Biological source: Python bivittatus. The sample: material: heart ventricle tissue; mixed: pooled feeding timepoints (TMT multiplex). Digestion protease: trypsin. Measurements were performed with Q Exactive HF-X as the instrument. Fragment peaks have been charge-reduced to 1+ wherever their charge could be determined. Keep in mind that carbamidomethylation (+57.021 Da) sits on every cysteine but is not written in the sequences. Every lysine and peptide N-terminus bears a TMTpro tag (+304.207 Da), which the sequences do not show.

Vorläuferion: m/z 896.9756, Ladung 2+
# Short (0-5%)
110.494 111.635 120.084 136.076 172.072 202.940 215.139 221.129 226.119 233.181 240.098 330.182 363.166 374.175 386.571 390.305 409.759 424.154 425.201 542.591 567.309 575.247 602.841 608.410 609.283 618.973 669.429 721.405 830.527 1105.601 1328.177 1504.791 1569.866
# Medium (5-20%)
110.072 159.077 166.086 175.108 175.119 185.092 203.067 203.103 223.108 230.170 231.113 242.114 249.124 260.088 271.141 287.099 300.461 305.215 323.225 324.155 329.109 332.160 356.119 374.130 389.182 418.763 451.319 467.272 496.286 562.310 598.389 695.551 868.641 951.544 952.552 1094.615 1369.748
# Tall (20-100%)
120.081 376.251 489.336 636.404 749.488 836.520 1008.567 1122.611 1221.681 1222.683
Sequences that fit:
  AIFLSDGNVFTTGF	99%
PTMs: only the fixed ones
Precursor mass error: -0.1 ppm
Matched intensity: 69%
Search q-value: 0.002
Protein match: Coronin (CORO1C, A0A9F2WEE3)
Protein's organism: Python bivittatus
Specificity: one end was not made by the enzyme
Peak assignments: 166.09 = y1, 223.11 = y2, 324.16 = y3, 425.20 = y4, 376.25 = b1, 489.34 = b2, 636.40 = b3, 749.49 = b4, 836.52 = b5, 951.54 = b6, 1008.57 = b7, 1122.61 = b8, 1221.68 = b9, 608.41 = a3, 1094.62 = a8, 159.08 = internal-TG, 172.07 = internal-GN, 175.11 = internal-TT-CO, 185.09 = internal-TT-H2O, 203.07 = internal-SD, 203.10 = internal-TT, 221.13 = internal-FT-CO, 231.11 = internal-FT-H2O, 249.12 = internal-FT, 260.09 = internal-SDG, 271.14 = internal-GNV, 287.10 = internal-DGN, 374.13 = internal-SDGN, 120.08 = imm. F, 305.22 = tag ion